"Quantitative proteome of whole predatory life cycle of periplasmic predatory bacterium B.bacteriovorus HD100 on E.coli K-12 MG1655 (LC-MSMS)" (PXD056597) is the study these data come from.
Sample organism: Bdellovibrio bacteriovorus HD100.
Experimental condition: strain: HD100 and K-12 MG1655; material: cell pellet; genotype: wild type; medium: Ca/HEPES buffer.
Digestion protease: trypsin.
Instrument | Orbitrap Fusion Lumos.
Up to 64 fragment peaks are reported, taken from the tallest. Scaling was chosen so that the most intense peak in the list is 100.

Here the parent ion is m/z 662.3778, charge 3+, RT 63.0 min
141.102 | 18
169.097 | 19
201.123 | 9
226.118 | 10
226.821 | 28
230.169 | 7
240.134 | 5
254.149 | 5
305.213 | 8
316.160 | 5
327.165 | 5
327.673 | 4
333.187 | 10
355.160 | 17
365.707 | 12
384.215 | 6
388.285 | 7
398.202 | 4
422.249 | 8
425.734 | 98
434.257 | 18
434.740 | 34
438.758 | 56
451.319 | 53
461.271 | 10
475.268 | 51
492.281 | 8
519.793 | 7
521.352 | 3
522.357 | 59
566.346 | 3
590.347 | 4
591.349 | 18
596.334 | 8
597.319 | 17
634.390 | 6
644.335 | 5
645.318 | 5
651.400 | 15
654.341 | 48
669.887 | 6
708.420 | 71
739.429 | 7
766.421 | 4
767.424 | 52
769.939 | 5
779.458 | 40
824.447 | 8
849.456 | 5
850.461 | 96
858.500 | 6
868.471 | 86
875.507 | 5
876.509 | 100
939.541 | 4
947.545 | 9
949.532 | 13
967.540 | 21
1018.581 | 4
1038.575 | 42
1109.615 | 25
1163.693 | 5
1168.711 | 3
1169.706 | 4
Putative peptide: (+304.21)-EYGLTVAAPAGEAK(+304.21) (99%)
Mods: a TMTpro tag on the N-terminus and a TMTpro tag on K14
Chemical formula: C77[13C]14H147N17[15N]4O27
Calculated monoisotopic mass: 1984.1126 Da
Error: -0.5 ppm
Explained intensity: 70%
Backbone bonds with an ion: 13 of 13
Taxon: Bdellovibrio bacteriovorus
Measured neutral mass: 1984.112 Da
Interpreted peaks:
141.102 | 18 = int. AP-CO
169.097 | 19 = int. AP
201.123 | 9 = int. TV
226.118 | 10 = int. PAG
226.821 | 28 = unassigned
230.169 | 7 = unassigned
240.134 | 5 = int. AAP
254.149 | 5 = unassigned
305.213 | 8 = whole tag
316.160 | 5 = unassigned
327.165 | 5 = unassigned
327.673 | 4 = unassigned
333.187 | 10 = unassigned
355.160 | 17 = int. PAGE
365.707 | 12 = unassigned
384.215 | 6 = unassigned
388.285 | 7 = unassigned
398.202 | 4 = unassigned
422.249 | 8 = unassigned
425.734 | 98 = unassigned
434.257 | 18 = b1+
434.740 | 34 = unassigned
438.758 | 56 = y6++
451.319 | 53 = y1+
461.271 | 10 = unassigned
475.268 | 51 = unassigned
492.281 | 8 = unassigned
519.793 | 7 = unassigned
521.352 | 3 = unassigned
522.357 | 59 = y2+
566.346 | 3 = unassigned
590.347 | 4 = unassigned
591.349 | 18 = unassigned
596.334 | 8 = unassigned
597.319 | 17 = b2+
634.390 | 6 = unassigned
644.335 | 5 = unassigned
645.318 | 5 = unassigned
651.400 | 15 = y3+
654.341 | 48 = b3+
669.887 | 6 = unassigned
708.420 | 71 = y4+
739.429 | 7 = a4+
766.421 | 4 = unassigned
767.424 | 52 = b4+
769.939 | 5 = unassigned
779.458 | 40 = y5+
824.447 | 8 = unassigned
849.456 | 5 = unassigned
850.461 | 96 = b5-H2O+
858.500 | 6 = y6-H2O+
868.471 | 86 = b5+
875.507 | 5 = unassigned
876.509 | 100 = y6+
939.541 | 4 = a6+
947.545 | 9 = y7+
949.532 | 13 = b6-H2O+
967.540 | 21 = b6+
1018.581 | 4 = y8+
1038.575 | 42 = b7+
1109.615 | 25 = b8+
1163.693 | 5 = unassigned
1168.711 | 3 = unassigned
1169.706 | 4 = unassigned